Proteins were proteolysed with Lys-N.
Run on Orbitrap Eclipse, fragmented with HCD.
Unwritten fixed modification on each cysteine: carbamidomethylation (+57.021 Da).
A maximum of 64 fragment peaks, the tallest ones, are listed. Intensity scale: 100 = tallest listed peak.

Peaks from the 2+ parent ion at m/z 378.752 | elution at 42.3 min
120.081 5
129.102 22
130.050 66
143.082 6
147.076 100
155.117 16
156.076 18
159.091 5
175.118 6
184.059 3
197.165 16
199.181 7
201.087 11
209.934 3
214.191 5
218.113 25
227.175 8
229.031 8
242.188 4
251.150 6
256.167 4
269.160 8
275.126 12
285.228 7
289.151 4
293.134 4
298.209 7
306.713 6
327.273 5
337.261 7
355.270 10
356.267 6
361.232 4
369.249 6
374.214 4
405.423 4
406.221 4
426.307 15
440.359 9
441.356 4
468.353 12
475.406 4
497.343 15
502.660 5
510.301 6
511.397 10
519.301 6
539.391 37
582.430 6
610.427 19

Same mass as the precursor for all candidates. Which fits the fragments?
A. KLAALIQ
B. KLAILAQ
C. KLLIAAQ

Choice C, KLLIAAQ.

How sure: firm
What each peak is:
147.08,y(1)
218.11,y(2)
289.15,y(3)
242.19,b(2)
355.27,b(3)
468.35,b(4)
539.39,b(5)
610.43,b(6)
130.05,y(1)-NH3
201.09,y(2)-NH3
337.26,b(3)-H2O
214.19,a(2)
327.27,a(3)
440.36,a(4)
511.40,a(5)
582.43,a(6)
143.08,internal-AA
199.18,internal-LL-CO
227.18,internal-LL
256.17,internal-IAA
369.25,internal-LIAA